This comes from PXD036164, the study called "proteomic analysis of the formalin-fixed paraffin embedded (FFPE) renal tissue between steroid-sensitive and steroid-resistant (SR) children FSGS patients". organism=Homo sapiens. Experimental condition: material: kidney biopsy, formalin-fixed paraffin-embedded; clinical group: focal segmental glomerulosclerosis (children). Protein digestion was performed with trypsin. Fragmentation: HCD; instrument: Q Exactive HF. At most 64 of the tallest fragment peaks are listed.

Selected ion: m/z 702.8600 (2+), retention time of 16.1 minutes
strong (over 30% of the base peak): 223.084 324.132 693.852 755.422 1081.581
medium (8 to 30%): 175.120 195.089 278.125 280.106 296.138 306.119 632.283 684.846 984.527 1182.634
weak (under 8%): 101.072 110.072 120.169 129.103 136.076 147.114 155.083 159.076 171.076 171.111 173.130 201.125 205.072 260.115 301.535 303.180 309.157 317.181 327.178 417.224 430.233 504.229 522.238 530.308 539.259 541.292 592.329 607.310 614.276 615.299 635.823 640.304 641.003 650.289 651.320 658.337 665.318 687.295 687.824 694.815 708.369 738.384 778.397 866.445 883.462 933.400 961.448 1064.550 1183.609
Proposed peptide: [Formyl]-GHTPTQPGALNQR (prob. 0.85)
Mods: formylation on the N-terminus | Elemental formula: C58H93N21O20 | Precursor mass error: +10.6 ppm | Share of listed intensity explained: 69% | Backbone bonds with an ion: 9 of 12 | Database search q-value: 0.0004 | Organism: Homo sapiens
Peaks accounted for: 101.07 = Q immonium; 110.07 = H immonium; 155.08 = PG internal; 175.12 = y1; 195.09 = a2; 205.07 = b2-H2O; 223.08 = b2; 296.14 = a3; 303.18 = y2; 306.12 = b3-H2O; 324.13 = b3; 417.22 = y3; 504.23 = b5-H2O; 522.24 = b5; 530.31 = y4; 541.29 = y10^2; 632.28 = b6-H2O; 650.29 = b6; 693.85 = prec-H2O^2; 738.38 = y7-NH3; 755.42 = y7; 866.45 = y8-NH3; 984.53 = y9; 1064.55 = y10-NH3; 1081.58 = y10; 1182.63 = y11